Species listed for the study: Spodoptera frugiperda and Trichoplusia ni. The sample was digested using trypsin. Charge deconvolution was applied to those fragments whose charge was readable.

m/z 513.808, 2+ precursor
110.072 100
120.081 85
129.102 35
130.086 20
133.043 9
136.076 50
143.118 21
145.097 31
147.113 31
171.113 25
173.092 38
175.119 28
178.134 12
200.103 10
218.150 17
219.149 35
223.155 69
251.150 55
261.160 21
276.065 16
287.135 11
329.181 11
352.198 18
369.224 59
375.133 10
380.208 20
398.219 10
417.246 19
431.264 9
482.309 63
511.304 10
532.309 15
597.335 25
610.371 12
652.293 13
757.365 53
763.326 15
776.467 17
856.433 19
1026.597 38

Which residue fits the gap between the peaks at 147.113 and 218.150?
The gap equals 71.037 and corresponds to alanine (A), which has a residue mass of 71.037.

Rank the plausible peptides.
  HLFLVAQAK (confidence 99%)

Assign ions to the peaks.
imm(H) (110.072), imm(F) (120.081), y1-H2O (129.102), y1-NH3 (130.086), internal VA-CO (143.118), y1 (147.113), internal VA (171.113), internal AQ (200.103), y2 (218.150), a2 (223.155), b2 (251.150), internal LF (261.160), y3-NH3 (329.181), b3-H2O (380.208), b3 (398.219), y4 (417.246), internal FLVA (431.264), b4 (511.304), b5 (610.371), y7 (776.467)

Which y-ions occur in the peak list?
y1, y2, y4 and y7.